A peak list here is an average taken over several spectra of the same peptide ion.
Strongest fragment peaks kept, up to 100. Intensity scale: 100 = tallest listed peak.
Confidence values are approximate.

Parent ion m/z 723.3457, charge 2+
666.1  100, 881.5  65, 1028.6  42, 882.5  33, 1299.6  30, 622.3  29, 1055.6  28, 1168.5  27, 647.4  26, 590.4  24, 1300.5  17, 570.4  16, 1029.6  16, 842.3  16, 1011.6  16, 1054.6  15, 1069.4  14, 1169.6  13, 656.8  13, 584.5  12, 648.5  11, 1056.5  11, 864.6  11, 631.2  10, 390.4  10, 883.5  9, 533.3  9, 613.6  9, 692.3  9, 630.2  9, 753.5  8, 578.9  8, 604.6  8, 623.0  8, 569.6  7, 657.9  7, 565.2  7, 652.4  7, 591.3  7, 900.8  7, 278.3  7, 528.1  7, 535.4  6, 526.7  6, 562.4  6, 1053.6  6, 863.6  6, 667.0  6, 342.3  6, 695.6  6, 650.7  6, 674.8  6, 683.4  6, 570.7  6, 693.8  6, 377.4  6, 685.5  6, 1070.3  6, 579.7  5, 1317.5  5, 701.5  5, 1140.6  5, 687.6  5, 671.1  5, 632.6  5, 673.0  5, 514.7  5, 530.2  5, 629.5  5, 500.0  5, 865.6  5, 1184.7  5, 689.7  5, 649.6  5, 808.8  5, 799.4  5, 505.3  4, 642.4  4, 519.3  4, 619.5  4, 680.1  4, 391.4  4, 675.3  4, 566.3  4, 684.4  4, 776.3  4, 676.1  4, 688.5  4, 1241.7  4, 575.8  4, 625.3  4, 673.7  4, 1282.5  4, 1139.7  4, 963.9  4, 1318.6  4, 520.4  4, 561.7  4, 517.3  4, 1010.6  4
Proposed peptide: DSSQFYANRVMK
How sure: 99%
Modifications: none
Monoisotopic mass: 1444.6769 Da
Explained intensity: 48%
Protein match: Adenylyl cyclase-associated protein (cap1, P36621)
Location: 223-234
Organism: Schizosaccharomyces pombe
Residues whose order the peaks leave open: Y6-A7
What each peak is:
ion	m/z
y2	278.3
y4	533.3
b5	565.2
y9++	578.9
y10++	622.3
y5	647.4
y5 isotope	648.5
y11++	666.1
b7	799.4
y7	881.5
y7 isotope	882.5
y8-NH3	1011.6
y8	1028.6
y8 isotope	1029.6
b9	1069.4
b9 isotope	1070.3
a10	1140.6
b10	1168.5
b10 isotope	1169.6
b11-NH3	1282.5
b11	1299.6
b11 isotope	1300.5

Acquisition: The sample was taken from Schizosaccharomyces pombe. Fragmented using CID. Fragment masses are of low resolution, good to about 0.5 m/z.